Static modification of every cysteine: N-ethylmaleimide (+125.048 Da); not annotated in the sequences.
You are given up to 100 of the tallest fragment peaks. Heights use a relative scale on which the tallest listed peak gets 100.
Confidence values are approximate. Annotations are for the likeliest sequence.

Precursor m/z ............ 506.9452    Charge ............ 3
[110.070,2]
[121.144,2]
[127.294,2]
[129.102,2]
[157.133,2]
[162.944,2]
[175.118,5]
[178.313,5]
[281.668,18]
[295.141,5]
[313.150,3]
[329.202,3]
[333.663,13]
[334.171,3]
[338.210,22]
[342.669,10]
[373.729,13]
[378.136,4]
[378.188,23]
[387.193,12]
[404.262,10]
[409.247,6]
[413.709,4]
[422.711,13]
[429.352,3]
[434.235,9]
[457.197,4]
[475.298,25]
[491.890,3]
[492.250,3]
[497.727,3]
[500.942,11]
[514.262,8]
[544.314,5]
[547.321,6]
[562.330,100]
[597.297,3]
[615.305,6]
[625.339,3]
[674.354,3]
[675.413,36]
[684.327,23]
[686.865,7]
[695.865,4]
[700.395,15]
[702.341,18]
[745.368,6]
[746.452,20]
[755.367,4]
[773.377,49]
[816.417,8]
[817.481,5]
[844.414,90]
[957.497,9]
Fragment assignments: [(404.262, "y3 +TRK"), (475.298, "y4 +A"), (562.330, "y5 +S"), (281.668, "y5++"), (675.413, "y6 +L"), (338.210, "y6++"), (746.452, "y7 +A"), (373.729, "y7++"), (817.481, "y8 +A"), (409.247, "y8++"), (514.262, "b4"), (615.305, "b5 +T"), (702.341, "b6 +S"), (773.377, "b7 +A"), (387.193, "b7++"), (844.414, "b8 +A"), (422.711, "b8++"), (957.497, "b9 +L"), (686.865, "b13++"), (129.102, "y1-H2O"), (544.314, "y5-H2O"), (329.202, "y6-H2O++"), (597.297, "b5-H2O"), (684.327, "b6-H2O"), (342.669, "b6-H2O++"), (755.367, "b7-H2O"), (378.188, "b7-H2O++"), (413.709, "b8-H2O++"), (816.417, "a8"), (500.942, "prec-H2O+++")]
Interpretation: RVEETSAALSATRK
Match confidence: 0.99
Alternative assignments: -
Modifications: none; Molecular formula: C62H111N21O23; Monoisotopic mass: 1517.8162 Da; Error: -1.6 ppm; Share of listed intensity explained: 84%; Bonds covered: 9 of 13; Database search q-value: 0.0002; Precursor neutral mass: 1517.814 Da; Stretches of unproven order: R1-E4, T12-R13

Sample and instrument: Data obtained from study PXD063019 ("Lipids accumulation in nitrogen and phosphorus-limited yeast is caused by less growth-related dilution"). Species in the dataset: Yarrowia lipolytica and Rhodotorula toruloides. Experimental condition: strain: IFO0880; material: cells; method: label-free data-dependent acquisition, Orbitrap Fusion Lumos. Enzyme used for proteolysis: trypsin. Ion dissociation was performed by HCD.